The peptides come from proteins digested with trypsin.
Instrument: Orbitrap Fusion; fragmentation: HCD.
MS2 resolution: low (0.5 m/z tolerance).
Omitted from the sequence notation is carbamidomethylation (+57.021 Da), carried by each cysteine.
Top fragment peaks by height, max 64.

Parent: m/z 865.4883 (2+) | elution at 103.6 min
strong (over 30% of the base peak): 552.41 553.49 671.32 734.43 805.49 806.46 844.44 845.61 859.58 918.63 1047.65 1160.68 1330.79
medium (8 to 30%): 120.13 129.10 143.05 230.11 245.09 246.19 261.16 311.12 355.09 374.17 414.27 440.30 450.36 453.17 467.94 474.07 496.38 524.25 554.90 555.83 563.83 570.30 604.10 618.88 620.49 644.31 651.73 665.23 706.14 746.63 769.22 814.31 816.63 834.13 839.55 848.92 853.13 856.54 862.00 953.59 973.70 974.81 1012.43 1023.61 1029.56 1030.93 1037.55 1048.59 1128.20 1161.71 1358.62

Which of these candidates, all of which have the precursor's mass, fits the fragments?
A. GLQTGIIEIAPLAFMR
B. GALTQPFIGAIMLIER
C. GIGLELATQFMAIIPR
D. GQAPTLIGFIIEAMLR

It's A: GLQTGIIEIAPLAFMR. Matched b and y ion counts: 9 for A, 2 for B, 2 for C and 3 for D.

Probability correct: 99%
Assigned peaks: y_10 (1160.68) | y_7 (805.49) | y_9 (1047.65) | y_6 (734.43) | y_8 (918.63) | y_7 isotope (806.46) | b_6-H2O (552.41) | y_12 (1330.79) | Imm-F (120.13) | b_6 (570.30) | y_10 isotope (1161.71) | a_2 (143.05) | y_9 isotope (1048.59) | y_9-H2O (1029.56) | y_3 (453.17) | precursor-H2O++ (856.54) | y_4 (524.25) | b_5-NH3 (440.30)